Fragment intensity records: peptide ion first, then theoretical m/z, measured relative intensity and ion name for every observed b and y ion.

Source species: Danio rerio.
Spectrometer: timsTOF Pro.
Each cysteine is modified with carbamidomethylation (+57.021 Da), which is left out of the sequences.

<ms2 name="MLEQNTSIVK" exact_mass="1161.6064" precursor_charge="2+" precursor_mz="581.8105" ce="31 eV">
<x>918.489 661.388 446.297 359.265 789.446 246.181 374.174 804.356 1031.573 547.345 616.276 717.324 502.233 245.132</x>
<rel_int>1.00 0.60 0.55 0.43 0.40 0.35 0.35 0.31 0.31 0.28 0.27 0.20 0.17 0.16</rel_int>
<annotation>"y8" "y6" "y4" "y3" "y7" "y2" "b3" "b7" "y9" "y5" "b5" "b6" "b4" "b2"</annotation>
</ms2>

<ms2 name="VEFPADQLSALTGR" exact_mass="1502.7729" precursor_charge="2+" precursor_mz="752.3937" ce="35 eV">
<x>845.484 960.511 333.188 229.118 517.309 604.341 717.425 1031.548 1128.601</x>
<rel_int>1.00 0.92 0.69 0.59 0.47 0.36 0.29 0.27 0.14</rel_int>
<annotation>"y8" "y9" "y3" "b2" "y5" "y6" "y7" "y10" "y11"</annotation>
</ms2>

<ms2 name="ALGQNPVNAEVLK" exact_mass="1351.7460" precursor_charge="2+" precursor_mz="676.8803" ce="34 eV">
<x>869.509 484.251 673.388 983.552 370.208 559.345 359.265 772.456 1168.632 1111.611 260.197 242.150 680.373 488.308 581.304 865.453 1093.564 1206.648 994.495 794.416</x>
<rel_int>1.00 0.50 0.36 0.36 0.29 0.28 0.28 0.24 0.22 0.16 0.15 0.14 0.12 0.11 0.11 0.09 0.07 0.03 0.03 0.03</rel_int>
<annotation>"y8" "b5" "y6" "y9" "b4" "y5" "y3" "y7" "y11" "y10" "y2" "b3" "b7" "y4" "b6" "b9" "b11" "b12" "b10" "b8"</annotation>
</ms2>